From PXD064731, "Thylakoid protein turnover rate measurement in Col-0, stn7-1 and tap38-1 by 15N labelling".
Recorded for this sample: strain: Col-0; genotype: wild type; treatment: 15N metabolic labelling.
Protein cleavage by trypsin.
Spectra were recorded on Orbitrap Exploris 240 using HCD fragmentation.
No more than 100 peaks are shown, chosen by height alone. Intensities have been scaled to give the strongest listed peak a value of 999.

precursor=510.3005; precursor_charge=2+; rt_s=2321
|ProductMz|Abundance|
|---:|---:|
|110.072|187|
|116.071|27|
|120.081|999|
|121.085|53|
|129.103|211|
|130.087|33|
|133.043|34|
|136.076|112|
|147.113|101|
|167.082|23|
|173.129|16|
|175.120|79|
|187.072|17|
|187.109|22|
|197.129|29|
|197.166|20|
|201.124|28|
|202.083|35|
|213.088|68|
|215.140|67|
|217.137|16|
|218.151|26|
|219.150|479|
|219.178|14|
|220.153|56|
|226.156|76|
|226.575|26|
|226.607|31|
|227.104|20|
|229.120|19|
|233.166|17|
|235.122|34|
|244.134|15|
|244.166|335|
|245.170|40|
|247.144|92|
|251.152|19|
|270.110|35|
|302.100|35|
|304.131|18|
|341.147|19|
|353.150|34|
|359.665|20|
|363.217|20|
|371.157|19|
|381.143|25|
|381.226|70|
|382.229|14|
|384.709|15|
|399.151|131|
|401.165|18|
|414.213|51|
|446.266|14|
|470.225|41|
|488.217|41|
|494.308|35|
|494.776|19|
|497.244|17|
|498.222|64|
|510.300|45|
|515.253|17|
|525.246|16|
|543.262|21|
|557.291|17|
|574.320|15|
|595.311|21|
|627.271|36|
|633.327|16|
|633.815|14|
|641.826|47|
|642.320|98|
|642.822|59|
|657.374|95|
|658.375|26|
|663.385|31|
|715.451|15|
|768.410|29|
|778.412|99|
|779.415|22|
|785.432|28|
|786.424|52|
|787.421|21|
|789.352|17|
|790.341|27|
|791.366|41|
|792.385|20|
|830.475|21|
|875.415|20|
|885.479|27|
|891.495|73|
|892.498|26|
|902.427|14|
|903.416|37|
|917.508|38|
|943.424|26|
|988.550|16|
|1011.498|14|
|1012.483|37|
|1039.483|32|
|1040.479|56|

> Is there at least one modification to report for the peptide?
None to report.

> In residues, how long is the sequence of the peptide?
8 residues in total.

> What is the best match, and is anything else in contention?
- KLDLLFDR	99%

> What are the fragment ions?
| m/z | ion |
|---|---|
| 120.081 | Imm-F |
| 121.085 | Imm-F M+1 |
| 175.120 | y1 |
| 510.300 | prec^2 |
| 663.385 | y5 |
| 778.412 | y6 |
| 779.415 | y6 M+1 |
| 891.495 | y7 |
| 892.498 | y7 M+1 |